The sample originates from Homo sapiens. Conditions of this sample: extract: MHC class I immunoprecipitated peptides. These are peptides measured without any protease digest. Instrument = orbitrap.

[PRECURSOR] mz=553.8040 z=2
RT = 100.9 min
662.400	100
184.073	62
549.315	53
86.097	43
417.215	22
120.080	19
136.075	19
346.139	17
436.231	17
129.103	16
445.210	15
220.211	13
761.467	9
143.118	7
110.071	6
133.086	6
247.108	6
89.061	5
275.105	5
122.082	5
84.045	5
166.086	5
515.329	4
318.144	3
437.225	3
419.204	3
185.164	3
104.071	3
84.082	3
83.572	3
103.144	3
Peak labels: y1 at 166.086, y3 at 436.231, y4 at 549.315, y5 at 662.400, y6 at 761.467, b2 at 275.105, b3 at 346.139, b4 at 445.210, y3-NH3 at 419.204, a1 at 84.045, a2 at 247.108, a3 at 318.144, a4 at 417.215, L/I immonium at 86.097, F immonium at 120.080, Y immonium at 136.075
Proposed peptides: {"(-17.03)-QYAVLLNRF": "secure"}
Chemical formula: C53H79N13O13 | Share of listed intensity explained: 70% | Backbone bonds with an ion: 6 of 8 | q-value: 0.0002 | Protein: tRNA (cytosine(34)-C(5))-methyltransferase, mitochondrial (NSUN3, Q9H649) | Protein positions: 51-59 | Taxon: Homo sapiens | Order not shown by the fragments: Q1-Y2, N7-R8